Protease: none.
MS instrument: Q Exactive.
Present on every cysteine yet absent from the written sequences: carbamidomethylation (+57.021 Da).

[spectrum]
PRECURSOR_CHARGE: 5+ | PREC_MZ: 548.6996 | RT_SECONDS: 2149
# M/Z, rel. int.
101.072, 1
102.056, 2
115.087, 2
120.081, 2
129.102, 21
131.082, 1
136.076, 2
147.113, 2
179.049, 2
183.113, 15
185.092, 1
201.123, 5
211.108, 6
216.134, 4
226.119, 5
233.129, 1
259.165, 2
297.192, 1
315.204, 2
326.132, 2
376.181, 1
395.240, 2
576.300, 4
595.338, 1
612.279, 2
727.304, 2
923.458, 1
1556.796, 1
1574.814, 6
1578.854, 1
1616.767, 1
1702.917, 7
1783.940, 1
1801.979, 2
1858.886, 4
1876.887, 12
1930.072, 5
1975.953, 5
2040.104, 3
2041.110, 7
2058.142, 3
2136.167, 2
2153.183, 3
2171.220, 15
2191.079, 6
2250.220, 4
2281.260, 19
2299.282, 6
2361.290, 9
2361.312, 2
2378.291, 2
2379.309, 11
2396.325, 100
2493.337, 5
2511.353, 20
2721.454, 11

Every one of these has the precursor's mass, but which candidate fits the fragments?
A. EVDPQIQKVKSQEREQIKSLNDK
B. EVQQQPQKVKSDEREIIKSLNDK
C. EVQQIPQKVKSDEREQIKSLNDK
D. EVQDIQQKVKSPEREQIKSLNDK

Result: A, EVDPQIQKVKSQEREQIKSLNDK.

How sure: 0.99
Marked peaks:
y1	147.113
y3	376.181
y5	576.300
y13	1574.814
y14	1702.917
y15	1801.979
y16	1930.072
y17	2058.142
y18	2171.220
y19	2299.282
y20	2396.325
y21	2511.353
y1-H2O	129.102
y13-H2O	1556.796
y17-H2O	2040.104
y17-NH3	2041.110
y18-H2O	2153.183
y19-H2O	2281.260
y20-H2O	2378.291
y20-NH3	2379.309
y21-H2O	2493.337
b2-H2O	211.108
b3-H2O	326.132
a1	102.056
a2	201.123
int. KS	216.134
int. PQ	226.119
int. VKS-H2O	297.192
int. VKS	315.204
imm(Q)	101.072